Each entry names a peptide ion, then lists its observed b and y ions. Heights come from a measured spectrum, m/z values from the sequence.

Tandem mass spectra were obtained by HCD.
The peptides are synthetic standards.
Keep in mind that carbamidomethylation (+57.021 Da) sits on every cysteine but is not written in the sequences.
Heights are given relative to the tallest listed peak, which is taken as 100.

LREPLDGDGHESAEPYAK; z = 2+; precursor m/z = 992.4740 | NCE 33
(147.113, 15) y1
(218.150, 25) y2
(381.213, 8) y3
(399.235, 11) b3
(478.266, 100) y4
(545.767, 9) b10^2
(610.289, 25) b11^2
(653.805, 25) b12^2
(689.323, 11) b13^2
(724.399, 69) b6
(744.834, 20) y14^2
(753.845, 63) b14^2
(765.378, 17) y7
(802.371, 26) b15^2
(883.903, 10) b16^2
(896.447, 41) b8
(919.421, 14) b17^2
(1088.501, 22) y10
(1090.528, 11) b10
(1219.570, 17) b11
(1260.549, 29) y12
(1506.682, 77) b14

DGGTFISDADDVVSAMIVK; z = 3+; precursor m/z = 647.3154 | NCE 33
(147.113, 15) y1
(173.056, 9) b2
(230.077, 10) b3
(246.181, 25) y2
(331.125, 12) b4
(359.265, 12) y3
(374.225, 2) y7^2
(478.193, 19) b5
(490.306, 11) y4
(561.343, 22) y5
(591.277, 14) b6
(648.375, 100) y6
(678.309, 3) b7
(747.443, 77) y7
(793.336, 4) b8
(846.512, 8) y8
(864.373, 2) b9
(961.539, 6) y9
(979.400, 2) b10
(1076.566, 6) y10
(1094.427, 12) b11
(1147.603, 3) y11
(1193.496, 4) b12
(1262.630, 2) y12
(1349.662, 5) y13

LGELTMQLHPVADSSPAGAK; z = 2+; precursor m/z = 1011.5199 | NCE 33
(147.113, 9) y1
(171.113, 10) b2
(218.150, 4) y2
(275.171, 17) y3
(300.155, 20) b3
(346.208, 4) y4
(413.239, 7) b4
(443.261, 45) y5
(514.287, 4) b5
(530.293, 7) y6
(568.788, 3) y12^2
(617.325, 22) y7
(732.352, 9) y8
(754.880, 4) y15^2
(773.386, 13) b7
(803.389, 14) y9
(805.404, 5) y16^2
(861.946, 6) y17^2
(886.470, 9) b8
(902.458, 6) y10
(954.978, 3) y19^2
(999.511, 100) y11
(1023.529, 25) b9
(1136.569, 33) y12
(1219.650, 4) b11
(1249.654, 13) y13
(1377.712, 4) y14
(1405.714, 6) b13
(1492.746, 4) b14
(1508.753, 6) y15
(1579.778, 5) b15
(1609.800, 6) y16

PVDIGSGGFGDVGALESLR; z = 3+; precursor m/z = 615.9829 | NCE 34
(175.119, 100) y1
(197.128, 29) b2
(288.203, 7) y2
(312.155, 18) b3
(375.235, 8) y3
(626.314, 28) b7
(683.336, 26) b8
(745.420, 24) y7
(844.489, 44) y8